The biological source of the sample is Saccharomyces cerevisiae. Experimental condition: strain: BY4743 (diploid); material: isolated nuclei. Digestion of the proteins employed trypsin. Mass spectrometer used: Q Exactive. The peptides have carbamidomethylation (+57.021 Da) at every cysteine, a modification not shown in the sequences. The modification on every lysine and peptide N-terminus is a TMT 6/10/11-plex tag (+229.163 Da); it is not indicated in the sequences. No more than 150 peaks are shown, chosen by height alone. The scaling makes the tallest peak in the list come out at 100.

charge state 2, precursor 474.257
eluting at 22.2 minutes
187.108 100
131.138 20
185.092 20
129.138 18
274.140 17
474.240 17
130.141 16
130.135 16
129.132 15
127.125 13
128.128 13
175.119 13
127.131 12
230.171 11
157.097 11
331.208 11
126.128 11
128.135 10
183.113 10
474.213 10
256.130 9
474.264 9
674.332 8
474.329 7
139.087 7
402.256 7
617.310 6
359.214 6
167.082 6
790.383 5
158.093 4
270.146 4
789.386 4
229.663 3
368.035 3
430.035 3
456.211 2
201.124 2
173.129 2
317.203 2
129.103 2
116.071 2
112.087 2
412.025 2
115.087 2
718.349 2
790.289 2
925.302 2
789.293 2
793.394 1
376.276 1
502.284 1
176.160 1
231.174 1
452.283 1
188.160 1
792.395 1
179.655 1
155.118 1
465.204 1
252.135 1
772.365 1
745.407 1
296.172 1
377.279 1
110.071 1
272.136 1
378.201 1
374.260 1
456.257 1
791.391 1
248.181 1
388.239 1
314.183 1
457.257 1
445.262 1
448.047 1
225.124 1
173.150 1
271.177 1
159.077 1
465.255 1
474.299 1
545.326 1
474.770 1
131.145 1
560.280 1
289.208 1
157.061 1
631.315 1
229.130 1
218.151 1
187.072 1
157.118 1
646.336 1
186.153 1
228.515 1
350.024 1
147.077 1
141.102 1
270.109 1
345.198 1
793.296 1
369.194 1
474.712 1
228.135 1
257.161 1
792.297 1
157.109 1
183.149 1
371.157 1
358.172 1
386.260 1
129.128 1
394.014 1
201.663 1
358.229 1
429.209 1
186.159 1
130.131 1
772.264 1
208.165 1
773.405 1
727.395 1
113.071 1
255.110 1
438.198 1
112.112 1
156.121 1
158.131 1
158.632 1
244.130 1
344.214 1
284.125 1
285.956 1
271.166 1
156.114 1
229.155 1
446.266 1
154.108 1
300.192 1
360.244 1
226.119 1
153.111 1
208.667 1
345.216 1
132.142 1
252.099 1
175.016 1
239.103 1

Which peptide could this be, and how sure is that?
1) SAGGN(deam)GVR | 0.98

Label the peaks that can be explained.
y1 175.119
y3 331.208
y5++ 252.135
y6 560.280
y7 631.315
b1 317.203
b2 388.239
b3 445.262
b4 502.284
b5 617.310
b6 674.332
b7 773.405
y1-H2O 157.109
y1-NH3 158.093
y2-NH3 257.161
y3-NH3 314.183
y4-NH3 429.209
a1 289.208
a2 360.244
a6 646.336
a7 745.407
p-H2O++ 465.255
imm. R-NH3 112.087
cleaved tag 230.171
reporter ion 126.128
reporter ion 127.125
reporter ion 127.131
reporter ion 128.128
reporter ion 128.135
reporter ion 129.128
reporter ion 129.132
reporter ion 129.138
reporter ion 130.131
reporter ion 130.135
reporter ion 130.141
reporter ion 131.138
reporter ion 131.145
reporter ion M+1 132.142
cleaved tag M+1 231.174
b3 M+1 446.266

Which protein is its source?
Pyruvate carboxylase 1 (PYC1, P11154), residues 383 to 390; it is shared, with other genes numbering 1.